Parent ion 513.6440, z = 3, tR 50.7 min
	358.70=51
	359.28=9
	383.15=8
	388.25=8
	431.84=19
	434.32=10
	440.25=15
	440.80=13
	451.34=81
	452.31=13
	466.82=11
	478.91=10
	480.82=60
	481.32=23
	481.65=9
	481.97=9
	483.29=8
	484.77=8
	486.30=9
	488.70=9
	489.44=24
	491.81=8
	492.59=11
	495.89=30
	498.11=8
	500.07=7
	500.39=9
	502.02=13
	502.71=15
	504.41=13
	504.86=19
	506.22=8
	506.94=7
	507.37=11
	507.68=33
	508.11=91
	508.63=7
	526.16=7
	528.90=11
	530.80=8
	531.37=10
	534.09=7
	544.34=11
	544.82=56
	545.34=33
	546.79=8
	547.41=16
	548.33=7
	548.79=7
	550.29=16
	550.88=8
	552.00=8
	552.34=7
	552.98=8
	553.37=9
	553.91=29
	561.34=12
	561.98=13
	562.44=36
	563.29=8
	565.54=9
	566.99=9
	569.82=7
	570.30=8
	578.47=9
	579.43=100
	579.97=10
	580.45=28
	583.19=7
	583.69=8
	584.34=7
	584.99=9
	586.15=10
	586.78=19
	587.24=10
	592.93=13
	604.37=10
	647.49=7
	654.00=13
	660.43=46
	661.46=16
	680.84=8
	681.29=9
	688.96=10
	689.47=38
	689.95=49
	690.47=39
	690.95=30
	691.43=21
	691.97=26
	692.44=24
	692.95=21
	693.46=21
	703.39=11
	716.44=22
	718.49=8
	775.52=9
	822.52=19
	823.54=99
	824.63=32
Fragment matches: 451.34 (y1), 579.43 (y2), 716.44 (y3), 358.70 (y3 2+), 440.25 (y4 2+), 553.37 (y6 2+), 434.32 (b1), 547.41 (b2), 660.43 (b3), 823.54 (b4), 480.82 (b5 2+), 544.82 (b6 2+), 507.68 (precursor-H2O 3+), 452.31 (y1 iso1), 548.33 (b2 iso1), 661.46 (b3 iso1), 824.63 (b4 iso1)
Match: (tmtpro)-ELIYHQK(tmtpro)
Confidence: 0.95
Competing matches: n/a
Modified residues: a TMTpro tag on the N-terminus and a TMTpro tag on K7
Chemical formula: C59[13C]14H117N13[15N]4O18
Order not shown by the fragments: none

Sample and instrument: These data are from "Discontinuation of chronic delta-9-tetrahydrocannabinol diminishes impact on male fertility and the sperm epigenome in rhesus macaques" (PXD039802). Source species: Macaca mulatta. Conditions of this sample: run type: fraction series; material: seminal fluid; mixed conditions: pre-THC, moderate THC, heavy THC and post-discontinuation samples plus pooled reference. Peptides were generated by digestion with trypsin. Data were collected on Orbitrap Fusion. Fragment m/z values are accurate only to about 0.5.